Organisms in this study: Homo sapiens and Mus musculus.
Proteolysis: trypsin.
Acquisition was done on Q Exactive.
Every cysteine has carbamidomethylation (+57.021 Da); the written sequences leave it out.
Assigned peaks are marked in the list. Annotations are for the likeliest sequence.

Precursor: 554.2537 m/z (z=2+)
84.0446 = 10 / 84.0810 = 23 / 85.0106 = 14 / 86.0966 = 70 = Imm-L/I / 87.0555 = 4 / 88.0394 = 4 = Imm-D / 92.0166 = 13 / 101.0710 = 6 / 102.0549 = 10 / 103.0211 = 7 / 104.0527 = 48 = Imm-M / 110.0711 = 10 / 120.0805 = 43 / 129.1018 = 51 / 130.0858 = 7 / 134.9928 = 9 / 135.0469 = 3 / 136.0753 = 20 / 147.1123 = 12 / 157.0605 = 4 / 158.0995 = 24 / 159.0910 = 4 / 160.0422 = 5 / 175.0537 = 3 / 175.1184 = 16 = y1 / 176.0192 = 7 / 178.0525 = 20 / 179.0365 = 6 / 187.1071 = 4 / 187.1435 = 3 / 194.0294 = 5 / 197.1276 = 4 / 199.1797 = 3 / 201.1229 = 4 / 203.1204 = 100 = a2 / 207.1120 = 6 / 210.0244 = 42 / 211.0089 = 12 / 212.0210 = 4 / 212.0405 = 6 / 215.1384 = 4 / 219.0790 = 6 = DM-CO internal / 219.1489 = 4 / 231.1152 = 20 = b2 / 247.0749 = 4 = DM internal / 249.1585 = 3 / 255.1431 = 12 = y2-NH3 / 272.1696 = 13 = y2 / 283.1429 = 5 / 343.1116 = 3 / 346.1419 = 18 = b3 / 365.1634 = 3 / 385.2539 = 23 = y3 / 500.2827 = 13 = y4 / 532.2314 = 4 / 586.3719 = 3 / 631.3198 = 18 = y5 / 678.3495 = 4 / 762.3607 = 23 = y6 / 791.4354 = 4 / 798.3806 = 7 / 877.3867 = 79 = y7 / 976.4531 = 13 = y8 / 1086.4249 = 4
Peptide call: MVDMMDLPR, probability 99%
Formula: C45H78N12O14S3
Calculated mass: 1106.4923 Da
Intensity explained: 51%
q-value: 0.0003
Protein: Replication protein A 14 kDa subunit (RPA3, P35244)
Protein's organism: Homo sapiens
Precursor neutral mass: 1106.493 Da
Stretches of unproven order: none